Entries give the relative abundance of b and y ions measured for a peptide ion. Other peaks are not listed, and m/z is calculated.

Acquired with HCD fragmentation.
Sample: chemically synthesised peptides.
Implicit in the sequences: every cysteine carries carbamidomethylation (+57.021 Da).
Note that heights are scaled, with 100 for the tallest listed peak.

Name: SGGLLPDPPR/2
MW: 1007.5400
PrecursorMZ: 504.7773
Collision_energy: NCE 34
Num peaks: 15
145.061 2 b2
175.119 13 y1
202.082 16 b3
272.172 1 y2
291.156 7 y5^2
315.166 21 b4
347.698 1 y6^2
369.224 100 y3
428.250 4 b5
484.251 1 y4
525.303 1 b6
581.304 30 y5
694.388 9 y6
807.472 1 y7
864.494 1 y8

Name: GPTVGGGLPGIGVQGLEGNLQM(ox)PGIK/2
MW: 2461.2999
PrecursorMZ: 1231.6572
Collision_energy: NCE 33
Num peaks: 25
147.113 7 y1
155.081 34 b2
256.129 25 b3
260.197 6 y2
317.218 10 y3
355.198 10 b4
414.271 100 y4
469.241 4 b6
526.262 9 b7
561.307 16 y5
639.346 15 b8
736.399 4 b9
793.420 5 b10
802.449 6 y7
906.504 10 b11
912.488 8 y18^2
973.514 16 y9
1062.594 5 b13
1215.640 16 y11
1247.674 6 b15
1272.662 9 y12
1400.720 8 y13
1499.789 7 y14
1556.810 13 y15
1823.968 13 y18

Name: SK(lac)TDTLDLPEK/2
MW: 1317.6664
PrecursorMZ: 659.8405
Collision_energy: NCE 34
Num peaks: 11
147.113 41 y1
276.155 9 y2
288.155 42 b2
373.208 100 y3
389.203 20 b3
486.292 29 y4
601.319 8 y5
714.403 10 y6
815.451 11 y7
930.478 14 y8
1031.526 57 y9

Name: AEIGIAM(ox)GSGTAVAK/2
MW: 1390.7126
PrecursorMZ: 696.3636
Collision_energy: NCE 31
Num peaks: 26
147.113 19 y1
201.087 97 b2
218.150 30 y2
314.171 11 b3
317.218 10 y3
371.193 77 b4
388.255 13 y4
419.210 10 y9^2
454.729 16 y10^2
484.277 7 b5
489.303 1 y5
511.271 2 y11^2
539.782 6 y12^2
546.325 11 y6
555.314 4 b6
596.324 16 y13^2
633.357 11 y7
690.378 47 y8
702.349 2 b7
837.413 42 y9
908.451 100 y10
1004.472 1 b11
1021.535 10 y11
1075.509 5 b12
1078.556 40 y12
1191.640 9 y13

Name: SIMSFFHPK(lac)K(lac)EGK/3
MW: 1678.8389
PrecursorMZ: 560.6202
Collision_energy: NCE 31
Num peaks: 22
147.113 36 y1
201.123 74 b2
204.134 26 y2
267.150 2 y4^2
332.164 4 b3
333.177 13 y3
415.735 5 y6^2
484.264 14 y7^2
533.293 13 y4
557.798 13 y8^2
574.284 2 b9^2
631.332 23 y9^2
674.848 57 y10^2
733.409 2 y5
740.369 100 y11^2
767.374 1 b12^2
830.462 85 y6
947.444 2 b8
967.521 15 y7
1114.589 5 y8
1147.560 4 b9
1261.658 4 y9

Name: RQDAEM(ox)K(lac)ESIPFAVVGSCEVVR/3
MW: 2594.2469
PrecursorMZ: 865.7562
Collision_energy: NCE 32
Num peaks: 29
175.119 65 y1
274.187 11 y2
285.167 4 b2
373.256 4 y3
400.194 17 b3
471.231 7 b4
474.216 6 b7^2
502.298 12 y4
538.737 19 b8^2
582.253 24 b9^2
600.274 26 b5
611.816 3 y11^2
747.309 25 b6
796.375 9 b13^2
806.383 43 y7
824.922 2 y15^2
905.451 11 y8
947.425 9 b7
1004.519 1 y9
1075.556 1 y10
1076.468 14 b8
1163.500 14 b9
1211.075 1 b21^2
1220.080 3 y21^2
1276.584 100 b10
1319.678 12 y12
1591.742 3 b13
1789.879 2 b15
1848.952 4 y16

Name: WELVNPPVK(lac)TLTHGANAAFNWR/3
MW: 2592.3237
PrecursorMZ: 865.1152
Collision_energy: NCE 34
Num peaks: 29
175.119 29 y1
316.129 84 b2
361.198 3 y2
429.213 39 b3
475.236 4 y8^2
475.241 4 y3
528.282 4 b4
572.276 3 y10^2
622.310 9 y4
693.347 5 y5
729.865 4 y13^2
739.377 3 b6
764.384 5 y6
829.924 7 y14^2
878.427 12 y7
879.458 5 y15^2
927.984 26 y16^2
949.464 6 y8
976.510 100 y17^2
1006.485 35 y9
1033.532 16 y18^2
1139.608 3 y20^2
1143.544 22 y10
1244.592 24 y11
1357.676 11 y12
1458.724 18 y13
1658.840 9 y14
1757.908 4 y15
1854.961 9 y16

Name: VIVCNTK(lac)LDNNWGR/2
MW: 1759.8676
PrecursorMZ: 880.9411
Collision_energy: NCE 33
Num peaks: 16
175.119 21 y1
213.160 100 b2
232.140 25 y2
312.228 13 b3
418.220 18 y3
500.778 3 b8^2
532.263 12 y4
537.770 2 y8^2
588.294 2 y9^2
646.306 55 y5
761.333 54 y6
874.417 72 y7
1074.533 52 y8
1175.580 44 y9
1229.620 3 b10
1289.623 55 y10

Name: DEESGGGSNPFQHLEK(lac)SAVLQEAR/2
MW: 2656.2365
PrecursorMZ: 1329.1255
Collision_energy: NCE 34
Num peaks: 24
175.119 46 y1
245.077 20 b2
246.156 69 y2
374.119 16 b3
375.199 26 y3
503.257 33 y4
575.194 8 b6
616.341 73 y5
715.410 28 y6
719.248 11 b8
726.894 18 y12^2
786.447 38 y7
833.291 8 b9
873.479 78 y8
912.984 25 y15^2
1073.595 68 y9
1202.638 98 y10
1315.722 100 y11
1342.529 9 b13
1452.781 93 y12
1580.839 29 y13
1584.656 10 b15
1824.960 33 y15
1942.841 7 b18

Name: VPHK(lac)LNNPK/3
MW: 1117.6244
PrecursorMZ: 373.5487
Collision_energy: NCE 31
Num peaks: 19
147.113 3 y1
197.128 1 b2
244.166 23 y2
267.655 1 b4^2
334.187 1 b3
358.208 3 y3
381.219 1 b6^2
393.229 1 y6^2
438.240 1 b7^2
461.759 41 y7^2
486.767 1 b8^2
510.285 100 y8^2
534.303 4 b4
585.336 9 y5
647.388 1 b5
761.430 1 b6
785.452 21 y6
875.473 1 b7
922.510 3 y7

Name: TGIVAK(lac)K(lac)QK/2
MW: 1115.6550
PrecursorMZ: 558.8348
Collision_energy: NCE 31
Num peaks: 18
147.113 31 y1
159.076 29 b2
272.160 93 b3
275.171 10 y2
338.205 2 y4^2
371.229 11 b4
373.724 4 y5^2
423.258 7 y6^2
442.266 5 b5
475.287 32 y3
479.800 2 y7^2
642.382 3 b6
675.404 47 y4
746.441 100 y5
842.498 2 b7
845.509 93 y6
958.593 5 y7
1015.615 3 y8

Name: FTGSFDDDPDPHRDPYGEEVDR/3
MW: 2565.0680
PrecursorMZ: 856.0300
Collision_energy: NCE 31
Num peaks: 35
175.119 37 y1
249.123 24 b2
290.146 2 y2
306.145 4 b3
389.214 4 y3
393.177 5 b4
482.722 1 y8^2
518.257 2 y4
540.245 2 b5
618.286 4 y10^2
686.816 5 y11^2
704.321 4 y6
735.342 100 y12^2
744.313 1 b13^2
770.299 1 b7
792.856 3 y13^2
841.382 64 y14^2
850.353 5 b15^2
867.384 2 y7
885.326 5 b8
898.895 11 y15^2
931.884 2 b16^2
956.409 7 y16^2
960.395 1 b17^2
964.437 40 y8
1013.922 13 y17^2
1079.464 2 y9
1087.457 18 y18^2
1097.406 5 b10
1130.973 8 y19^2
1159.483 31 y20^2
1194.459 1 b11
1210.007 1 y21^2
1331.517 1 b12
1469.677 1 y12

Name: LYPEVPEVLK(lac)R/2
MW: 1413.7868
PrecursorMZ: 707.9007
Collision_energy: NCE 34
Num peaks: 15
175.119 8 y1
277.155 3 b2
375.235 1 y2
407.245 8 y6^2
456.779 3 y7^2
488.319 3 y3
503.250 1 b4
569.827 4 y9^2
587.388 5 y4
602.318 1 b5
716.430 4 y5
813.483 100 y6
912.551 19 y7
1041.594 9 y8
1138.647 28 y9

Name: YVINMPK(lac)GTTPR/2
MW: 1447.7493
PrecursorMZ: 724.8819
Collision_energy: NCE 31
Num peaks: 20
175.119 100 y1
263.139 25 b2
272.172 3 y2
366.206 1 y6^2
373.219 3 y3
376.223 3 b3
414.732 12 y7^2
474.267 2 y4
480.253 5 y8^2
490.266 16 b4
531.289 9 y5
589.300 1 b10^2
621.307 2 b5
718.359 1 b6
731.405 1 y6
828.457 51 y7
959.498 11 y8
1073.541 21 y9
1186.625 15 y10
1285.693 1 y11